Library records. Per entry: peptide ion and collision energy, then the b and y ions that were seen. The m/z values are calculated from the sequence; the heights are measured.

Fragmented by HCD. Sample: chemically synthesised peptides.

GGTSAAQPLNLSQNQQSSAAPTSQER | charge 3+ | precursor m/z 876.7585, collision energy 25
productMz = 175.119; int = 6; ann = y1+
productMz = 216.098; int = 3; ann = b3+
productMz = 303.130; int = 3; ann = b4+
productMz = 304.162; int = 3; ann = y2+
productMz = 359.180; int = 8; ann = y6++
productMz = 374.167; int = 6; ann = b5+
productMz = 445.204; int = 14; ann = b6+
productMz = 519.252; int = 5; ann = y4+
productMz = 573.263; int = 50; ann = b7+
productMz = 620.300; int = 3; ann = y5+
productMz = 702.329; int = 3; ann = y13++
productMz = 717.353; int = 100; ann = y6+
productMz = 783.400; int = 9; ann = b9+
productMz = 788.390; int = 50; ann = y7+
productMz = 809.874; int = 3; ann = y15++
productMz = 859.427; int = 25; ann = y8+
productMz = 866.416; int = 3; ann = y16++
productMz = 897.442; int = 5; ann = b10+
productMz = 923.438; int = 5; ann = y17++
productMz = 946.459; int = 22; ann = y9+
productMz = 1010.527; int = 9; ann = b11+
productMz = 1028.506; int = 62; ann = y19++
productMz = 1033.491; int = 36; ann = y10+
productMz = 1092.536; int = 6; ann = y20++
productMz = 1128.054; int = 3; ann = y21++
productMz = 1161.549; int = 16; ann = y11+
productMz = 1163.573; int = 3; ann = y22++
productMz = 1225.617; int = 3; ann = b13+
productMz = 1289.608; int = 5; ann = y12+
productMz = 1339.660; int = 8; ann = b14+
productMz = 1403.651; int = 3; ann = y13+
productMz = 1467.719; int = 3; ann = b15+
productMz = 1531.710; int = 3; ann = y14+

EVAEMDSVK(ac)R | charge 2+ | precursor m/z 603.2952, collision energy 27
productMz = 175.119; int = 17; ann = y1+
productMz = 229.118; int = 32; ann = b2+
productMz = 300.155; int = 14; ann = b3+
productMz = 345.224; int = 16; ann = y2+
productMz = 389.200; int = 8; ann = y6++
productMz = 429.198; int = 8; ann = b4+
productMz = 444.293; int = 5; ann = y3+
productMz = 489.240; int = 8; ann = y8++
productMz = 531.325; int = 30; ann = y4+
productMz = 646.352; int = 68; ann = y5+
productMz = 777.392; int = 85; ann = y6+
productMz = 906.435; int = 40; ann = y7+
productMz = 977.472; int = 100; ann = y8+

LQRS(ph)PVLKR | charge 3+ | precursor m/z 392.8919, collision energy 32
productMz = 175.119; int = 73; ann = y1+
productMz = 208.653; int = 7; ann = y3++
productMz = 242.150; int = 4; ann = b2+
productMz = 283.128; int = 2; ann = b4++
productMz = 303.214; int = 35; ann = y2+
productMz = 306.713; int = 13; ann = y5++
productMz = 398.251; int = 2; ann = b3+
productMz = 416.298; int = 100; ann = y3+
productMz = 468.263; int = 10; ann = y7++
productMz = 515.366; int = 21; ann = y4+
productMz = 532.292; int = 3; ann = y8++
productMz = 565.249; int = 6; ann = b4+
productMz = 612.419; int = 18; ann = y5+

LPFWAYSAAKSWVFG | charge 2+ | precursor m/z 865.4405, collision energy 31
productMz = 211.144; int = 94; ann = b2+
productMz = 223.108; int = 79; ann = y2+
productMz = 322.176; int = 11; ann = y3+
productMz = 358.213; int = 86; ann = b3+
productMz = 544.292; int = 50; ann = b4+
productMz = 611.816; int = 17; ann = b11++
productMz = 615.329; int = 46; ann = b5+
productMz = 704.856; int = 17; ann = b12++
productMz = 723.382; int = 25; ann = y6+
productMz = 778.392; int = 34; ann = b6+
productMz = 794.420; int = 28; ann = y7+
productMz = 865.457; int = 100; ann = y8+
productMz = 936.461; int = 17; ann = b8+
productMz = 952.489; int = 35; ann = y9+
productMz = 1007.499; int = 36; ann = b9+
productMz = 1115.552; int = 41; ann = y10+
productMz = 1135.594; int = 9; ann = b10+
productMz = 1186.589; int = 31; ann = y11+
productMz = 1222.625; int = 19; ann = b11+
productMz = 1372.668; int = 20; ann = y12+
productMz = 1408.705; int = 10; ann = b12+
productMz = 1507.773; int = 10; ann = b13+
productMz = 1519.737; int = 10; ann = y13+

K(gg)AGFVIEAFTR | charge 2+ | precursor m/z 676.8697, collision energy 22
productMz = 175.119; int = 6; ann = y1+
productMz = 276.167; int = 5; ann = y2+
productMz = 314.182; int = 43; ann = b2+
productMz = 371.204; int = 13; ann = b3+
productMz = 423.235; int = 11; ann = y3+
productMz = 430.237; int = 4; ann = b7++
productMz = 494.272; int = 12; ann = y4+
productMz = 518.272; int = 26; ann = b4+
productMz = 617.341; int = 27; ann = b5+
productMz = 623.315; int = 22; ann = y5+
productMz = 730.425; int = 14; ann = b6+
productMz = 736.399; int = 36; ann = y6+
productMz = 835.467; int = 43; ann = y7+
productMz = 859.467; int = 10; ann = b7+
productMz = 982.536; int = 13; ann = y8+
productMz = 1039.557; int = 100; ann = y9+
productMz = 1110.594; int = 13; ann = y10+

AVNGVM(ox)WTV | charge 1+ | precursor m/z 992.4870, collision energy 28
productMz = 171.113; int = 5; ann = b2+
productMz = 285.156; int = 8; ann = b3+
productMz = 342.177; int = 72; ann = b4+
productMz = 405.213; int = 13; ann = y3+
productMz = 441.246; int = 50; ann = b5+
productMz = 552.249; int = 100; ann = y4+
productMz = 588.281; int = 79; ann = b6+
productMz = 774.360; int = 51; ann = b7+
productMz = 822.381; int = 25; ann = y7+
productMz = 875.408; int = 39; ann = b8+